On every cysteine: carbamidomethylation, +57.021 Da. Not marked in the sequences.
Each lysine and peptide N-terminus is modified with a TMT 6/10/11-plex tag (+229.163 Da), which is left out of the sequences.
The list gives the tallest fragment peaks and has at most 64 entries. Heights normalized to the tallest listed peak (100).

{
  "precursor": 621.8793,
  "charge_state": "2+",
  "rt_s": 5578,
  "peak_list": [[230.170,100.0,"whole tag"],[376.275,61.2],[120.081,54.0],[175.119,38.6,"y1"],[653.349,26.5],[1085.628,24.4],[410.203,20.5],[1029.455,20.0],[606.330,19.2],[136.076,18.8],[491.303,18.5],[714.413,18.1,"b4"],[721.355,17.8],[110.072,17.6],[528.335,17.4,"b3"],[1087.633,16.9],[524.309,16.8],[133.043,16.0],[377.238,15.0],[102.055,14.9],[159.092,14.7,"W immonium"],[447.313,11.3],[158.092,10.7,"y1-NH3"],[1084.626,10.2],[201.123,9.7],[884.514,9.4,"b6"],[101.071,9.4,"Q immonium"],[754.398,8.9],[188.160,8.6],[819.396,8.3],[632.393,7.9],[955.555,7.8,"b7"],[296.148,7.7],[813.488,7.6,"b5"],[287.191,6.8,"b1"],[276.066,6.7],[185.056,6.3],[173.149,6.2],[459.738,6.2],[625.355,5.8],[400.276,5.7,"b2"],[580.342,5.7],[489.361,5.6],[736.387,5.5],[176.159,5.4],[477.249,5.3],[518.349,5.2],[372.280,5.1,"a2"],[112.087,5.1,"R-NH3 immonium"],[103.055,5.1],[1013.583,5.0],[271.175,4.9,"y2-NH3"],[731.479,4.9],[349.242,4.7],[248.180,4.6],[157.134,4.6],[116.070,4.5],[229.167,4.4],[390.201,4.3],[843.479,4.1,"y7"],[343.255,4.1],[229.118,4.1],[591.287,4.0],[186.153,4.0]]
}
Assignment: GLQWVAAIR (99%)
Mods: only the fixed ones; Calculated monoisotopic mass: 1241.7447 Da; Precursor error: -0.6 ppm; Matched intensity: 32%; Taxon: Canis lupus; Stretches of unproven order: none

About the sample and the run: The sample under study is from Canis lupus familiaris. The sample: material: cerebrospinal fluid. Protein digestion was performed with trypsin. MS/MS acquired on Q Exactive Plus.